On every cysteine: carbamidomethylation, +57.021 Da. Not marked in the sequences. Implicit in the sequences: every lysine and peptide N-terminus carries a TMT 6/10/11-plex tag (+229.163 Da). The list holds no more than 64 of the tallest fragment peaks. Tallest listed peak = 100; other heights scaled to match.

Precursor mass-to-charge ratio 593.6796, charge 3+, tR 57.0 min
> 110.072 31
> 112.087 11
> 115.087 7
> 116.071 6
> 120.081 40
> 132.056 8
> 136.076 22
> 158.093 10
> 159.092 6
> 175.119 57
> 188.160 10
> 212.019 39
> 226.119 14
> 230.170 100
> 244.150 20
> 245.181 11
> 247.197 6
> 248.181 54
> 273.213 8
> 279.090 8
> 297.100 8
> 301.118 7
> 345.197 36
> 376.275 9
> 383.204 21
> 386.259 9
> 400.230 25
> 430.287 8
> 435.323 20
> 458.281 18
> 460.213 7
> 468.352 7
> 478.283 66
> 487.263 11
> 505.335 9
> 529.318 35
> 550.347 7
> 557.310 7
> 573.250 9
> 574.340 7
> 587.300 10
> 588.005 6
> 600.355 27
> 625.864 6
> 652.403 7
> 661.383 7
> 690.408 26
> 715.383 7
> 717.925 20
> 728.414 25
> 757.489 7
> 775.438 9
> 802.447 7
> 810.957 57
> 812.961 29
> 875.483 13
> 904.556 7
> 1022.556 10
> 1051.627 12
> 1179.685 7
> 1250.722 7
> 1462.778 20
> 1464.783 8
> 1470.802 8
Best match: DLAAQFFKPQR, 99%
Monoisotopic mass: 1778.0245 Da | Precursor error: -4.2 ppm | Bond coverage: 9 of 10 | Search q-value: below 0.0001
Ion assignments: 112.087 is imm R-17; 120.081 is imm F; 158.093 is y1-17; 175.119 is y1; 230.170 is cleaved tag; 345.197 is b1; 383.204 is y3-17; 400.230 is y3; 430.287 is a2; 458.281 is b2; 529.318 is b3; 588.005 is precursor-17^3+; 600.355 is b4; 625.864 is y8^2+; 652.403 is int FFK; 661.383 is y9^2+; 690.408 is b8^2+; 717.925 is y10^2+; 728.414 is b5; 757.489 is y4; 875.483 is b6; 904.556 is y5; 1022.556 is b7; 1051.627 is y6; 1179.685 is y7; 1250.722 is y8

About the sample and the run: Derived from Synechococcus elongatus PCC 7942 = FACHB-805. Recorded for this sample: strain: PCC 7942; method: TMT labelling, nanoLC-MS/MS Q Exactive HF-X, HCD DDA; mixed conditions: uninduced, 2 h induced, 4 h induced degron system (3 replicates each). Proteins were digested with trypsin.